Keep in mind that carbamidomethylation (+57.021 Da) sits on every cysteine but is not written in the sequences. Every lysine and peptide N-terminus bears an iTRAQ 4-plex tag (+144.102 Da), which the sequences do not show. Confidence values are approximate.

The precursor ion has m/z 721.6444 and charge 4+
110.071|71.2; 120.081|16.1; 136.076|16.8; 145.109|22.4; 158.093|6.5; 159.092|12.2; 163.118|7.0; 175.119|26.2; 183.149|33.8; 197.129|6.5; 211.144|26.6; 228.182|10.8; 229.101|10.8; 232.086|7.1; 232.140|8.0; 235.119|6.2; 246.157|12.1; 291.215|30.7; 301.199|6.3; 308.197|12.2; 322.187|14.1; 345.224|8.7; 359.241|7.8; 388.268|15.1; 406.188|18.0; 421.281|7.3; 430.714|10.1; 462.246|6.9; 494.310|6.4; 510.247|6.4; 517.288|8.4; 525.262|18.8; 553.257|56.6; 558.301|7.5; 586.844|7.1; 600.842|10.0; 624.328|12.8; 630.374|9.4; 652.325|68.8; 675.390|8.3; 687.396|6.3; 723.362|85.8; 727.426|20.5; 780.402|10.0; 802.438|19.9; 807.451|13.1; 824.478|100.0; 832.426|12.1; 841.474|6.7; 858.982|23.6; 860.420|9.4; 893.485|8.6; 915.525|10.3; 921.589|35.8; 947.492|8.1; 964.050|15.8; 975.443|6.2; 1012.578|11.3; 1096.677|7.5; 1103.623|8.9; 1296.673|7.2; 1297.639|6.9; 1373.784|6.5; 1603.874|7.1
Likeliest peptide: TCFVAHPPIITENYKPPWVGLR
Match probability: 0.99
Could also be: none
Formula: C130[13C]6H207N33[15N]2O32S
Matched intensity: 75%
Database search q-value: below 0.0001
Protein: Stabilizer of axonemal microtubules 1 (Saxo1, B1AXP3)
Residues: 378-399
Organism: Mus musculus
Precursor neutral mass: 2882.548 Da
Residues the ladder does not order: T11-E12, N13-Y14, W18-V19, G20-L21
Identified fragments:
mz,ion
824.48,y7
723.36,b5
110.07,H immonium
652.33,b4
553.26,b3
183.15,internal PI-CO
211.14,internal PI
175.12,y1
858.98,y13²⁺
145.11,intact tag
727.43,y6
802.44,y12²⁺
525.26,a3
406.19,b2
136.08,Y immonium
120.08,F immonium
964.05,y15²⁺
807.45,y7-NH3
624.33,a4
159.09,W immonium
308.20,internal PPI
832.43,a6
246.16,b1
1012.58,y16²⁺
915.53,y14²⁺
430.71,b6²⁺
630.37,y5
860.42,b6
345.22,y3
675.39,y16³⁺
1096.68,y8
421.28,internal PPII
1603.87,y12
158.09,y1-NH3
1373.78,y10
687.40,y10²⁺
235.12,internal HP

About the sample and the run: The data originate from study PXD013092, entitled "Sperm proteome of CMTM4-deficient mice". Source species: Mus musculus. Sample conditions: material: sperm; itraq mix: Cmtm4 knockout and wild type. The digestion used trypsin. The mass spectrometer was Q Exactive.